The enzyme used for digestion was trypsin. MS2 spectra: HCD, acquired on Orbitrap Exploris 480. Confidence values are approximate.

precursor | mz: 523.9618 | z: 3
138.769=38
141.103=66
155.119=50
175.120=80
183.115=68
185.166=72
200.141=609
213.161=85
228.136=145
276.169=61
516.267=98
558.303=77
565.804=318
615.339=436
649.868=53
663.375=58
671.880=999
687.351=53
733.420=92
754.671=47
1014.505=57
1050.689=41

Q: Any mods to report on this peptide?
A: No modifications to list.

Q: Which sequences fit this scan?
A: NILVVSTREPGTQR - 99%

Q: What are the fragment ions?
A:
y1	175.120
int LV-CO	185.166
a2	200.141
int LV	213.161
b2	228.136
y9^2+	516.267
y5	558.303
y10^2+	565.804
y11^2+	615.339
y12^2+	671.880
y6	687.351
y9-NH3	1014.505

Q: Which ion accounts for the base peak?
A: Peak m/z 671.880 -> y12^2+: the last 12 residues (LVVSTREPGTQR), charge 2+.

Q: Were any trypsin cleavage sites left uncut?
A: 1 skipped, after R8.

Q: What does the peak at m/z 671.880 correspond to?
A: m/z 671.880 is identified as y12^2+, representing the last 12 residues (LVVSTREPGTQR), charge 2+.

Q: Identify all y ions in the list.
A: y1, y5, y6, y9, y10, y11 and y12.